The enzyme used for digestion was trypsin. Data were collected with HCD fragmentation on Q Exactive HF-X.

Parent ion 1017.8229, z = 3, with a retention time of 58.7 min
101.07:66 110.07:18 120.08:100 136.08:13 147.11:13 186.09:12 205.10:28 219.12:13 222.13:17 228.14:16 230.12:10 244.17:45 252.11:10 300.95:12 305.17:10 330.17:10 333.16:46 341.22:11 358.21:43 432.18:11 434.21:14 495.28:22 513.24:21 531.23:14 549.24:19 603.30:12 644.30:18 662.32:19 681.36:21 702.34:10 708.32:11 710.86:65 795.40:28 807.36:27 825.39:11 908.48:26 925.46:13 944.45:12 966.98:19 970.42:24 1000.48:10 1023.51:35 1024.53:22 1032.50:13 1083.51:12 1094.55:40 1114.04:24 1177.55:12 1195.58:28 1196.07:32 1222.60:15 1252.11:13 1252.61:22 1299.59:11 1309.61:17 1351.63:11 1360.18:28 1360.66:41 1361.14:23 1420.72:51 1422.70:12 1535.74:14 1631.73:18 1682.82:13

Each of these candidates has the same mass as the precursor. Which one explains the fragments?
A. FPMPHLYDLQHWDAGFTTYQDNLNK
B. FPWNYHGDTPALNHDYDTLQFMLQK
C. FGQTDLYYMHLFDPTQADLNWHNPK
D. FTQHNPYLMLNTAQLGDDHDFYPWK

(C)
b and y ions that find a matching peak: 3 for A, 2 for B, 24 for C and 1 for D.

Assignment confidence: confident, 99%
Fragment matches: imm F at 120.08, imm Q at 101.07, y12++ at 710.86, y12 at 1420.72, b3 at 333.16, y2 at 244.17, y3 at 358.21, y9 at 1094.55, y8 at 1023.51, y6 at 795.40, b2 at 205.10, y7 at 908.48, y18++ at 1114.04, y20++ isotope at 1252.61, y4 at 495.28, y5 at 681.36, y16++ at 966.98, b6 at 662.32, b5 at 549.24, b13 at 1631.73, imm H at 110.07, y21++ at 1309.61, int LN at 228.14, y13 at 1535.74, b4 at 434.21, b5-H2O at 531.23, imm Y at 136.08, y1 at 147.11, y20++ at 1252.11, y14 at 1682.82, y17++ at 1032.50, y10-NH3++ at 603.30, int GQ at 186.09, b11-H2O at 1351.63, b7 at 825.39, int YMH at 432.18, int HN at 252.11, int TDL at 330.17, a3 at 305.17, int QT at 230.12, y12-NH3++ at 702.34